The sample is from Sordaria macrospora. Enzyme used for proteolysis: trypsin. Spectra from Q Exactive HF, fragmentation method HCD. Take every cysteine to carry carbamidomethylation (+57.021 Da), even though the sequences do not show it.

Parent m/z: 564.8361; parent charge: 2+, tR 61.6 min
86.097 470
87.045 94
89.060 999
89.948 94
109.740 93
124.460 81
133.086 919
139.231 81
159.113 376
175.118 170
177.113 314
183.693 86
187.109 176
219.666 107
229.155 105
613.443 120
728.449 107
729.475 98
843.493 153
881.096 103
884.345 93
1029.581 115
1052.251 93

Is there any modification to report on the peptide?
No modifications to list.

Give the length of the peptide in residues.
The peptide has 10 residues.

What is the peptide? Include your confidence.
VSVDDLLLVR [99%]

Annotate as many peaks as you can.
86.10 (immonium L/I); 159.11 (a2); 175.12 (y1); 187.11 (b2); 613.44 (y5); 843.49 (y7); 1029.58 (y9)

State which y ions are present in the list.
y1, y5, y7 and y9.

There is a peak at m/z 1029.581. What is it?
The peak at m/z 1029.581 is the ion y9, which here means the last 9 residues (SVDDLLLVR), charge 1+.

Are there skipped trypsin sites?
No.

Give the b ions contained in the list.
b2.